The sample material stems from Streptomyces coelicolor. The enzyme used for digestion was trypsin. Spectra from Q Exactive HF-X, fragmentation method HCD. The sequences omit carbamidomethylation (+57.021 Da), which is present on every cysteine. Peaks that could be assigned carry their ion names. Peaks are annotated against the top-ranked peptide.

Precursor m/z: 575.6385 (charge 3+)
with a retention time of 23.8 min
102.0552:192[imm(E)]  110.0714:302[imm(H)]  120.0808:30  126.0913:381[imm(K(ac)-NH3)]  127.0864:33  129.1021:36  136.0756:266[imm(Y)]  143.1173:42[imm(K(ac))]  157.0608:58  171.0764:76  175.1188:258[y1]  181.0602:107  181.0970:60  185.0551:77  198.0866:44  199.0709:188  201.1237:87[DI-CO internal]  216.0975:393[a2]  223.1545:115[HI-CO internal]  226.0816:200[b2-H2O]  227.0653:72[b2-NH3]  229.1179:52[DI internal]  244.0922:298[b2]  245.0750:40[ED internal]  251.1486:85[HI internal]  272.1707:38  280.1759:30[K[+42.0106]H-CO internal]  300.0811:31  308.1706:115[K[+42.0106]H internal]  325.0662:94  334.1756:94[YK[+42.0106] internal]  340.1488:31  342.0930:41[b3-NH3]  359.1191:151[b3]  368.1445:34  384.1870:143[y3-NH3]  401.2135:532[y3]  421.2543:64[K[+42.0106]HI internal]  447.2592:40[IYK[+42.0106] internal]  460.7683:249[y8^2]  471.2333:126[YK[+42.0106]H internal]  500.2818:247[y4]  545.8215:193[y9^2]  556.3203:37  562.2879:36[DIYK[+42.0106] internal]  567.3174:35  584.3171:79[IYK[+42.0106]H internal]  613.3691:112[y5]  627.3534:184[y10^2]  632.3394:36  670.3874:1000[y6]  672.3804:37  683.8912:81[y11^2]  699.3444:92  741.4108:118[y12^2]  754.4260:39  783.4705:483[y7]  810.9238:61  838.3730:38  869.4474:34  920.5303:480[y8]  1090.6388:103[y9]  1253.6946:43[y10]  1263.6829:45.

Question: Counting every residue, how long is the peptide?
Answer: 14 residues in total.

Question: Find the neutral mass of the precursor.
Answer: 1723.894 Da, obtained as 3 × (m/z − 1.00728).

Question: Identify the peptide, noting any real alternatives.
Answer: {"NEDIYK[+42.0106]HIGIVPER": 0.99}

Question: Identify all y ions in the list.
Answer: y1, y3, y4, y5, y6, y7, y8, y9, y10, y11 and y12.